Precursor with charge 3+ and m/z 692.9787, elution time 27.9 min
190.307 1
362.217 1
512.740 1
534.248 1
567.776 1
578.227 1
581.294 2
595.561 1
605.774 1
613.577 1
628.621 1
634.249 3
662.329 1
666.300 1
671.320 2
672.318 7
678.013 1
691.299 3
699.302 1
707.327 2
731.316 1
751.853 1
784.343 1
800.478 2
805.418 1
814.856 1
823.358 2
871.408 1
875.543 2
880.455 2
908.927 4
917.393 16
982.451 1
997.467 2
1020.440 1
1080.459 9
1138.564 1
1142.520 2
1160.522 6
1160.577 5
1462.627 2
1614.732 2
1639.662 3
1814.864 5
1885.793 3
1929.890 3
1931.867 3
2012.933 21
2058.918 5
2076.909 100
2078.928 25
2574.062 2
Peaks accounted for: 691.299 y6, 917.393 y8, 1080.459 y9, 1614.732 y13, 1814.864 y15, 1929.890 y16, 997.467 b8, 1160.522 b9, 823.358 b14^2, 1142.520 b9-H2O, 814.856 b14-NH3^2, 1885.793 b16-NH3, 2076.909 parent
Interpretation: M(+15.99)DVTDKYKYPEGSDQER
Estimated confidence: 90%
Mods: oxidation on M1 | Elemental formula: C87H133N23O34S | Calculated mass: 2075.9106 Da | Precursor mass error: +1.8 ppm | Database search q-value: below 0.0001 | Protein: Protein-glutamine gamma-glutamyltransferase E (TGM3, Q08188) | Organism: Homo sapiens | Neutral mass: 2075.914 Da | Stretches of unproven order: V3-T4, D5-K8, P10-E11, G12-D14, Q15-R17

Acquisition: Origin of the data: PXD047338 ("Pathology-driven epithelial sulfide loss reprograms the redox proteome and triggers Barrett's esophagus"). The sample comes from Homo sapiens. Recorded for this sample: material: esophageal biopsy. Enzyme: trypsin. Tandem mass spectra were obtained on timsTOF Pro 2.